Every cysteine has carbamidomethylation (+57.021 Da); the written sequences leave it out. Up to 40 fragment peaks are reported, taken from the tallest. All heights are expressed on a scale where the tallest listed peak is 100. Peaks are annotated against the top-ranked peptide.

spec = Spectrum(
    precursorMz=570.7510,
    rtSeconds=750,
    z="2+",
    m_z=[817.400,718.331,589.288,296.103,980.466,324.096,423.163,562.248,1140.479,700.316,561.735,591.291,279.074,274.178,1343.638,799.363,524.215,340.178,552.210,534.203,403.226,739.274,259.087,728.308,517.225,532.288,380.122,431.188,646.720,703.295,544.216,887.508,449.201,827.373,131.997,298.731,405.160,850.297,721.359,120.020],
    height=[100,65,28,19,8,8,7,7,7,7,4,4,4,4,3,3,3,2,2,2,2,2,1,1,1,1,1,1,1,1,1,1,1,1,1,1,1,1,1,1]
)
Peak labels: 403.23 -> y3 | 589.29 -> y5 | 718.33 -> y6 | 817.40 -> y7 | 980.47 -> y8 | 324.10 -> b2 | 423.16 -> b3 | 552.21 -> b4 | 700.32 -> y6-H2O | 405.16 -> b3-H2O | 534.20 -> b4-H2O | 296.10 -> a2 | 524.22 -> a4 | 561.74 -> parent-H2O^2 | 562.25 -> parent-NH3^2 | 449.20 -> internal-YVEG
Sequences that fit:
- CYVEGEEVR (prob. 99%)
Mods: only the fixed ones; Molecular formula: C47H73N13O18S; Monoisotopic mass: 1139.4917 Da; Explained intensity: 85%; Cleavages seen: 5 of 8; Residues whose order the peaks leave open: G5-E6, E7-R9

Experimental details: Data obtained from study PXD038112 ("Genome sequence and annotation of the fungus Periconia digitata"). Sample origin: Periconia digitata. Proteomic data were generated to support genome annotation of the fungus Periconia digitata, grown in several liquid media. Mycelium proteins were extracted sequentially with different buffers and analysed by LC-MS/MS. Conditions of this sample: strain: Y3 (CNCM I-4278); material: mycelium. The proteins underwent trypsin digestion. The data come from timsTOF Pro.